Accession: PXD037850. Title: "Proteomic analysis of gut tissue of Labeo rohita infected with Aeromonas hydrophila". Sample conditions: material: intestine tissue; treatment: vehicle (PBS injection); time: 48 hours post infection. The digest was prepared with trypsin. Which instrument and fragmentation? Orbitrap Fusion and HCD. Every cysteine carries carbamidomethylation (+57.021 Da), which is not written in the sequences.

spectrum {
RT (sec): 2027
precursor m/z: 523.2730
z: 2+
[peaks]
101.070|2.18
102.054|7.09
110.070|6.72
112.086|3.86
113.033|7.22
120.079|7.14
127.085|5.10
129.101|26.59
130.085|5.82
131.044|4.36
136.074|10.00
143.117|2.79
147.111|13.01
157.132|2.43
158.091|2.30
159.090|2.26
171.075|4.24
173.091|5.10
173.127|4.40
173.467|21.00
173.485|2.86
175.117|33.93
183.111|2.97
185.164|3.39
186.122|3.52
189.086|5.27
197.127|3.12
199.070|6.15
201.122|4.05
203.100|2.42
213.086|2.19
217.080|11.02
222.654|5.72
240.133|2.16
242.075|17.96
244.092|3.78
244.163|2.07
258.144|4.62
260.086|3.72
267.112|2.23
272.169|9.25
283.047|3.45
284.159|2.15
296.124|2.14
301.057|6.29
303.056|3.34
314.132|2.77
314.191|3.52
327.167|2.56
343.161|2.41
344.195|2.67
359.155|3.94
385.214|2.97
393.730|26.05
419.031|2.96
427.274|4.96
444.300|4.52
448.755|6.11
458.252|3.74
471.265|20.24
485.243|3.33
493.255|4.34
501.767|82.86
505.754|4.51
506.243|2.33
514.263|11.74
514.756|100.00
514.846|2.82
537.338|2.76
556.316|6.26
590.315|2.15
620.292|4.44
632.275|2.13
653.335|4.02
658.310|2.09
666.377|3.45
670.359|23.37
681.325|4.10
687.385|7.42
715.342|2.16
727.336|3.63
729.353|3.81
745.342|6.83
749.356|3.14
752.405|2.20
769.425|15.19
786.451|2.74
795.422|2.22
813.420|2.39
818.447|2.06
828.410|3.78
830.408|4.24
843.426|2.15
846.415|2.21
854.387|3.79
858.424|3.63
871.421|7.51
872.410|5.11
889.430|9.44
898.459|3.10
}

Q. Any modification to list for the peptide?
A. Yes, list carbamylation on the N-terminus.

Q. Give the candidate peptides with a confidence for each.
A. (carb)-SEVNELRR
Estimated probability: 90%

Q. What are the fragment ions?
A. imm E 102.054 | imm R-NH3 112.086 | b1+ 131.044 | y1-NH3+ 158.091 | y1+ 175.117 | b2-H2O+ 242.075 | b2+ 260.086 | y2-NH3+ 314.191 | internal-EVN 343.161 | y5++ 344.195 | b3+ 359.155 | y6-NH3++ 385.214 | y6++ 393.730 | y3-NH3+ 427.274 | y3+ 444.300 | y7++ 458.252 | p-H2O++ 514.263 | p-NH3++ 514.756 | y4-NH3+ 556.316 | y5-NH3+ 670.359 | y5+ 687.385 | y6-NH3+ 769.425 | y6+ 786.451 | a7+ 843.426 | b7-NH3+ 854.387 | b7+ 871.421 | y7-NH3+ 898.459

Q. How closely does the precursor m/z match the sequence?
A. Theoretical m/z = 523.2729, thus error = +0.2 ppm.

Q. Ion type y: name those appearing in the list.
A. y1, y3, y5, y6 and y7.

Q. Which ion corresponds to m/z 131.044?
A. Ion b1+ is the peak at m/z 131.044: the first residue (S), charge 1+.

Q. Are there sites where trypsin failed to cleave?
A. 1 found, after R7.